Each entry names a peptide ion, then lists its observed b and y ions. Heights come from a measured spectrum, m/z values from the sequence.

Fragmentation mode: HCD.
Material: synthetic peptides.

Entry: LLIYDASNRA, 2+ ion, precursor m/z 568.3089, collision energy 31
227.175|62 b2+;340.259|7 b3+;360.199|2 y3+;398.683|1 y7++;447.231|10 y4+;455.225|1 y8++;518.268|36 y5+;633.295|52 y6+;796.358|100 y7+;909.442|72 y8+
1022.527|8 y9+

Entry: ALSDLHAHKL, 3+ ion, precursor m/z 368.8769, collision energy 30
132.102|6 y1+;185.128|31 b2+;260.197|53 y2+;303.180|42 y5++;359.722|49 y6++;397.256|30 y3+;417.235|13 y7++;460.751|100 y8++;468.293|34 y4+;517.293|14 y9++
605.352|34 y5+;637.330|4 b6+;718.436|12 y6+;833.463|7 y7+;920.495|10 y8+

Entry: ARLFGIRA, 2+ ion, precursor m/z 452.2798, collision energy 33
228.146|6 b2+;407.756|6 b7++;416.262|9 y4+;416.761|100 y7++;488.298|4 b4+;545.319|10 b5+;563.330|13 y5+;658.404|12 b6+;676.414|23 y6+

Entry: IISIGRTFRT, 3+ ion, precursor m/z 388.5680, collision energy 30
120.066|1 y1+;227.175|4 b2+;369.206|2 y6++;371.235|3 b7++;425.748|3 y7++;469.264|100 y8++;524.283|2 y4+;525.806|53 y9++

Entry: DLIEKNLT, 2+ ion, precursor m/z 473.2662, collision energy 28
120.066|35 y1+;229.118|96 b2+;359.211|33 y6++;471.245|7 b4+;475.287|30 y4+;604.330|75 y5+;713.383|26 b6+;717.414|100 y6+;826.467|11 b7+

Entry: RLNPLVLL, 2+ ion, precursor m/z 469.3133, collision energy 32
132.102|14 y1+;241.148|6 b4++;245.186|26 y2+;297.690|7 b5++;347.224|2 b6++;384.235|46 b3+;481.288|4 b4+;594.372|48 b5+;693.441|100 b6+;806.525|21 b7+

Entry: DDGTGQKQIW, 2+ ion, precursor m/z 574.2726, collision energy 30
205.097|100 y1+;231.061|24 b2+;318.181|22 y2+;415.686|12 b8++;574.210|9 b6+;574.335|68 y4+;702.305|17 b7+;759.415|22 y6+;830.364|68 b8+;943.448|63 b9+

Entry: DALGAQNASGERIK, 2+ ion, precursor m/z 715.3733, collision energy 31
147.113|18 y1+;187.071|45 b2+;300.155|27 b3+;357.177|36 b4+;416.298|18 y3+;428.214|36 b5+;501.770|18 y9++;537.289|27 y10++;565.799|100 y11++;602.362|27 y5+
622.341|100 y12++;657.860|55 y13++;689.394|64 y6+;741.353|9 b8+;760.431|45 y7+;874.474|100 y8+;1002.533|82 y9+;1073.570|36 y10+;1130.591|91 y11+

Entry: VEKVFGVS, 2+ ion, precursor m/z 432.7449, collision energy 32
106.050|100 y1+;205.118|17 y2+;229.118|31 b2+;262.140|3 y3+;357.213|32 b3+;409.208|9 y4+;456.282|17 b4+;508.277|3 y5+;603.350|7 b5+;636.372|36 y6+
660.372|76 b6+;759.440|8 b7+;765.414|26 y7+

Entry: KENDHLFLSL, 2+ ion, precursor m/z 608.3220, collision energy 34
110.071|11 imm(H);132.102|32 y1+;219.134|75 y2+;312.640|35 b5++;332.218|8 y3+;369.182|71 b6++;442.717|71 b7++;487.215|13 b4+;499.259|20 b8++;542.775|16 b9++
624.274|100 b5+;737.358|74 b6+;884.426|56 b7+;997.510|26 b8+;1084.542|6 b9+;1087.542|6 y9+